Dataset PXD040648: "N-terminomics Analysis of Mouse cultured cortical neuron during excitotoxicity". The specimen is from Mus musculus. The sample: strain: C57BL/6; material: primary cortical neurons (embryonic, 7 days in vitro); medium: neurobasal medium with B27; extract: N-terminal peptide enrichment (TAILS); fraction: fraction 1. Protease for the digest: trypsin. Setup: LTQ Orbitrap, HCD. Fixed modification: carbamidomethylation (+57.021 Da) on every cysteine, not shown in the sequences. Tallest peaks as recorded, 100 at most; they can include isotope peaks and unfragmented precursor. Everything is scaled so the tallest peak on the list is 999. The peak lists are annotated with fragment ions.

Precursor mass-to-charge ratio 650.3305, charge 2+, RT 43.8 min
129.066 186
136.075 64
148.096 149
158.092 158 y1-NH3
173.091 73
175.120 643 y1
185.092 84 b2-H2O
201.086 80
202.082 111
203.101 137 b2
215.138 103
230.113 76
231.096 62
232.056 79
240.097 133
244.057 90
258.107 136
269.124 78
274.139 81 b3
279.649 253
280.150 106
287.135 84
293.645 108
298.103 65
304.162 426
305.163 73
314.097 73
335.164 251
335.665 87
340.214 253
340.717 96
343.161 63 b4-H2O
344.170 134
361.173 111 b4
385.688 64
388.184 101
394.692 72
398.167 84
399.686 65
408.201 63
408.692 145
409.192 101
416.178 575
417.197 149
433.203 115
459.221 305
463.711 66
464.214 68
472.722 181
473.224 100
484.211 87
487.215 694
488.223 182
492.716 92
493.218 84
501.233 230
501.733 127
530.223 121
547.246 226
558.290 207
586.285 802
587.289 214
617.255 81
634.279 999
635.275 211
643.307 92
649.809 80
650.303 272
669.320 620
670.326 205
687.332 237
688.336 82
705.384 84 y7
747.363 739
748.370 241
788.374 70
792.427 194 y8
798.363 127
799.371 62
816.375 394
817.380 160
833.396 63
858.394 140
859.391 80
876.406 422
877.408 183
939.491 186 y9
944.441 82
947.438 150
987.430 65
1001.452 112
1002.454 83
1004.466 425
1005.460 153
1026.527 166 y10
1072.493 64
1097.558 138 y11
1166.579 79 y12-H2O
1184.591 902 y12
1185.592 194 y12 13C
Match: [+28.0313]-SSASFSTTAVSAR 0.90
Modified residues: dimethylation on the N-terminus; Formula: C54H90N16O21; Calculated monoisotopic mass: 1298.6466 Da; Intensity explained: 17%; Species: Mus musculus; Stretches of unproven order: T7-A12